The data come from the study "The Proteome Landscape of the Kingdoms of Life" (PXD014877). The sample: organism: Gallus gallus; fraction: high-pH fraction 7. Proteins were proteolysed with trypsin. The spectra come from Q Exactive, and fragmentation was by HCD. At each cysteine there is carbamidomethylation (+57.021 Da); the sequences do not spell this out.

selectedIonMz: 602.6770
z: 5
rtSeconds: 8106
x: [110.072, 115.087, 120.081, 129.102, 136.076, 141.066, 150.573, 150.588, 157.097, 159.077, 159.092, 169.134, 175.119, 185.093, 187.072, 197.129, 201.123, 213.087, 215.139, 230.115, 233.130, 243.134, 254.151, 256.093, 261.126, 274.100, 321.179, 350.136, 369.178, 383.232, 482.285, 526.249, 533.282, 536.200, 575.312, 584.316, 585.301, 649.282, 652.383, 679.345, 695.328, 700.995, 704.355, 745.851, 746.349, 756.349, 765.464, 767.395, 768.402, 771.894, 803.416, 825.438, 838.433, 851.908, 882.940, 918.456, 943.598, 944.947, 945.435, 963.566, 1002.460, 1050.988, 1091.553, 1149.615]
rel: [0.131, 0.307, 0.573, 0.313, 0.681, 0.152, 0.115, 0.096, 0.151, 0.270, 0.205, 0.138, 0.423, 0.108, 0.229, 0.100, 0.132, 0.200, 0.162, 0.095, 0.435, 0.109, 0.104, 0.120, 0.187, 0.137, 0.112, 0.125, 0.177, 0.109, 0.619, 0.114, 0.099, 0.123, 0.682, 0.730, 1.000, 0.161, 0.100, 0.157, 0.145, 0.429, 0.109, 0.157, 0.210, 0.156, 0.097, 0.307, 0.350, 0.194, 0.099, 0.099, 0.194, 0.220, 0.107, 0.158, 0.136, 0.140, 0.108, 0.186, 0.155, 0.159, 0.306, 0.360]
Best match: ADFSDIPYPDWCGQAIHNHLDVHSSK [probable]
PTMs: only the fixed ones | Elemental formula: C133H189N37O42S | Theoretical neutral mass: 3008.3512 Da | Mass error: -0.8 ppm | Cleavages seen: 9 of 25 | Protein: RPTOR independent companion of MTOR complex 2 (RICTOR, A0A8V0YDR8) | Position in protein: 1568-1593 | Observed mass: 3008.349 Da
Annotated peaks: imm H (110.07), imm F (120.08), y1-H2O (129.10), imm Y (136.08), a2 (159.08), imm W (159.09), b2 (187.07), y3 (321.18), DFS internal (350.14), b5 (536.20), b6 (649.28), y18^3+ (701.00), y14^2+ (771.89), y15^2+ (851.91), y16^2+ (944.95), y17^2+ (1002.46), y18^2+ (1050.99)